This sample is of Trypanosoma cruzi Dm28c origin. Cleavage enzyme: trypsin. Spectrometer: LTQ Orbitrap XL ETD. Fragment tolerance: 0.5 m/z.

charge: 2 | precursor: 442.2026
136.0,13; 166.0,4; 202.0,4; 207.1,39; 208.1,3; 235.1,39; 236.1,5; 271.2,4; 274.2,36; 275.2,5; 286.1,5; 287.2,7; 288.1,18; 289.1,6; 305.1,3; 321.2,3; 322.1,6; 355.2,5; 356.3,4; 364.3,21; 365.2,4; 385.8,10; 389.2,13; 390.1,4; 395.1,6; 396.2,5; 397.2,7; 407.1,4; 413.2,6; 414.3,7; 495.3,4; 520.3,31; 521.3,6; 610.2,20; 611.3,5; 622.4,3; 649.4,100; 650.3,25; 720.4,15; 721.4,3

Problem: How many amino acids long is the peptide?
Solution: It has 7 residues.

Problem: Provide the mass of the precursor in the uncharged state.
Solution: 882.391 Da, from (m/z − 1.00728) × 2.

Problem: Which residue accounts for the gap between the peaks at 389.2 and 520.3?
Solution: The gap is 131.1, which matches methionine (M), residue mass 131.0.

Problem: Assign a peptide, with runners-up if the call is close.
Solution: YAEMDVR (confidence 0.99)

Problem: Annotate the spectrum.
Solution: 207.1 = a2 | 235.1 = b2 | 274.2 = y2 | 364.3 = b3 | 365.2 = b3 13C | 389.2 = y3 | 390.1 = y3 13C | 495.3 = b4 | 520.3 = y4 | 521.3 = y4 13C | 610.2 = b5 | 611.3 = b5 13C | 649.4 = y5 | 650.3 = y5 13C | 720.4 = y6 | 721.4 = y6 13C